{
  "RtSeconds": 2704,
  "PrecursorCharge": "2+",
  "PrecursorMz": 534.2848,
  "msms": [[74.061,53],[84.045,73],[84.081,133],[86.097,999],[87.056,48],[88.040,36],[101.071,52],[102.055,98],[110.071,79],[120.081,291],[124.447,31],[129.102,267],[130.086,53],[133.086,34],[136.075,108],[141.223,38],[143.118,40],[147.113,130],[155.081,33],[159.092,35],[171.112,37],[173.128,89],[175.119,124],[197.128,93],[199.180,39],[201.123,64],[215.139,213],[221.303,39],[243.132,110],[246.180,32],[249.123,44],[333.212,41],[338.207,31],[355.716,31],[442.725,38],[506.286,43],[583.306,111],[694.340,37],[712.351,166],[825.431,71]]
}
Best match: ELIESYSVK
Match probability: 0.99
Molecular formula: C48H78N10O17
Precursor mass error: +0.4 ppm
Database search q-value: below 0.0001
Protein match: tRNA (guanine(10)-N(2))-methyltransferase TRMT11 (TRMT11, Q7Z4G4)
Protein positions: 181-189
Taxon: Homo sapiens
Order not fixed by the main ion series: E1-L2, S5-Y6
Interpreted peaks: E-H2O immonium at 84.05, K-NH3 immonium at 84.08, L/I immonium at 86.10, a1 at 102.06, y1-H2O at 129.10, y1-NH3 at 130.09, Y immonium at 136.08, y1 at 147.11, a2 at 215.14, b2 at 243.13, y2 at 246.18, y3 at 333.21, b3-H2O at 338.21, y5 at 583.31, y6-H2O at 694.34, y6 at 712.35, y7 at 825.43

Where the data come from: The sample was obtained from Homo sapiens. Recorded for this sample: strain: HEK293; material: cell lysate; extract: GFP-Trap affinity pull-down. Digestion: trypsin. Fragmentation by HCD; spectra measured on Q Exactive HF-X.